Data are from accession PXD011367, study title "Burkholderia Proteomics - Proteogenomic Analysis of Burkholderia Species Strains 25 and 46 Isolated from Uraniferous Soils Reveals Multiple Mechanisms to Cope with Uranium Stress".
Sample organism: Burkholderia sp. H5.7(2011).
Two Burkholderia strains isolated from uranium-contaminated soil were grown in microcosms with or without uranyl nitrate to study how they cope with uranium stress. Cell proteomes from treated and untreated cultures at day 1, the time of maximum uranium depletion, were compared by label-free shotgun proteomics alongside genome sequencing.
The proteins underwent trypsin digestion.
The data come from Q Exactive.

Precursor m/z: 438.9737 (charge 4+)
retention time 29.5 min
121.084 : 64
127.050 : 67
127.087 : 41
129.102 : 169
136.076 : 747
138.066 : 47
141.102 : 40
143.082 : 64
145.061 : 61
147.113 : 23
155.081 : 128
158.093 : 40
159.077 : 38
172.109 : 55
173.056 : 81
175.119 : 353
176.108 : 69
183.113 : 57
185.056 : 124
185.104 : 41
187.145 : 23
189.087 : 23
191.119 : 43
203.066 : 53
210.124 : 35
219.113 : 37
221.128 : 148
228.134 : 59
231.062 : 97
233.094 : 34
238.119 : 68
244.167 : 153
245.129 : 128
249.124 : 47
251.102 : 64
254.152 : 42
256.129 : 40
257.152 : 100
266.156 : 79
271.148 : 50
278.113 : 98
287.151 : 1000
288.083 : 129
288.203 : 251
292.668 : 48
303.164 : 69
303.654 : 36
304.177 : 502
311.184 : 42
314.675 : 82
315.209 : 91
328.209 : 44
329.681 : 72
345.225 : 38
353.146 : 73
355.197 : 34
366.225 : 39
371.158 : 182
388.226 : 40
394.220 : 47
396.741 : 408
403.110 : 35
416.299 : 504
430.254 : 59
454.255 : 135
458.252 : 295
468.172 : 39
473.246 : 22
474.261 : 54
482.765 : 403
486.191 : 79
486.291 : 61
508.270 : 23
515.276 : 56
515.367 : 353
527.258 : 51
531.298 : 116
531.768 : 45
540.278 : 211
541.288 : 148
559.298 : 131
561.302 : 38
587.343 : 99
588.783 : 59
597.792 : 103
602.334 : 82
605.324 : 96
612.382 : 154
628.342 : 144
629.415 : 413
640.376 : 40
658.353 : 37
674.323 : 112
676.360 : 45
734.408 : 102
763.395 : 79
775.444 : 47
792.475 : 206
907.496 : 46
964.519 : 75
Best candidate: FRPGTDDGDYNVKLR 0.99
Mods: none
Formula: C76H117N23O25
Calculated monoisotopic mass: 1751.8591 Da
Explained intensity: 69%
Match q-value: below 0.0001
Precursor neutral mass: 1751.866 Da
Labelled peaks: y1 at 175.12, y2 at 288.20, y3 at 416.30, y4 at 515.37, y5 at 629.42, y5++ at 315.21, y6 at 792.48, y6++ at 396.74, y7 at 907.50, y7++ at 454.26, y8 at 964.52, y8++ at 482.77, y9++ at 540.28, y10++ at 597.79, b2 at 304.18, b4 at 458.25, b5 at 559.30, b6 at 674.32, y1-NH3 at 158.09, y5-NH3 at 612.38, y6-NH3 at 775.44, y6-NH3++ at 388.23, y9-NH3++ at 531.77, y10-H2O++ at 588.78, b2-NH3 at 287.15, b5-H2O at 541.29, b5-H2O++ at 271.15, a4 at 430.25, internal PG-CO at 127.09, internal DG-CO at 145.06, internal PG at 155.08, internal GT at 159.08, internal DG at 173.06, internal DD-CO at 203.07, internal DD at 231.06, internal PGT-H2O at 238.12, internal PGT at 256.13, internal YN at 278.11, internal DDG at 288.08, internal RPG at 311.18, internal PGTD at 371.16, internal DDGD at 403.11, imm Y at 136.08